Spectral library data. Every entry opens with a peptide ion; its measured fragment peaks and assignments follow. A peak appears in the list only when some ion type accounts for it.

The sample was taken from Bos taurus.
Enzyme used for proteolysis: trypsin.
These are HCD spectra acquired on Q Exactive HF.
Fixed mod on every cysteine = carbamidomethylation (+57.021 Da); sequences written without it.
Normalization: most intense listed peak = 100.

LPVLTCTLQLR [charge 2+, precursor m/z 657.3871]
158.092 12 y1-NH3
175.119 71 y1
183.149 31 a2
211.144 55 b2
271.178 12 y2-NH3
288.202 10 y2
310.212 31 b3
416.261 20 y3
600.837 19 y10 2+
630.391 9 y5
790.422 35 y6
891.470 85 y7
986.547 7 y8-H2O
1004.553 100 y8
1103.621 50 y9
Estimated confidence: very high, 99%

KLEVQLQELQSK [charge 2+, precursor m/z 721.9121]
129.102 100 y1-H2O
130.087 16 y1-NH3
147.113 52 y1
216.137 11 y2-H2O
224.177 12 b2-H2O
225.162 9 b2-NH3
234.147 45 y2
242.188 18 b2
344.192 15 y3-H2O
345.173 12 y3-NH3
353.216 14 b3-H2O
362.204 19 y3
442.301 11 a4
470.294 12 b4
475.286 27 y4
604.326 19 y5
711.448 15 b6
713.394 13 parent-NH3 2+
713.902 16 parent-NH3 2+ isotope
714.376 11 y6-H2O
732.388 22 y6
839.494 12 b7
845.476 37 y7
956.512 17 y8-NH3
968.543 26 b8
973.524 33 y8
1072.594 30 y9
1081.613 24 b9
1201.641 51 y10
1209.690 9 b10
1297.702 9 y11-NH3
1314.724 32 y11
Estimated confidence: very high, 99%

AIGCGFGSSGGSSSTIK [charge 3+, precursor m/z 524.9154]
120.081 27 imm F
129.103 28 y1-H2O
130.086 18 y1-NH3
133.042 8 imm C(cam)
147.113 45 y1
157.134 100 a2
185.128 27 b2
242.152 10 b3
260.198 16 y2
361.243 9 y3
448.277 10 y4
535.307 19 y5
622.340 18 y6
679.360 28 y7
736.382 50 y8
805.402 10 y9-H2O
910.447 8 y10
949.466 10 y11-H2O
967.455 15 y11
Estimated confidence: very high, 99%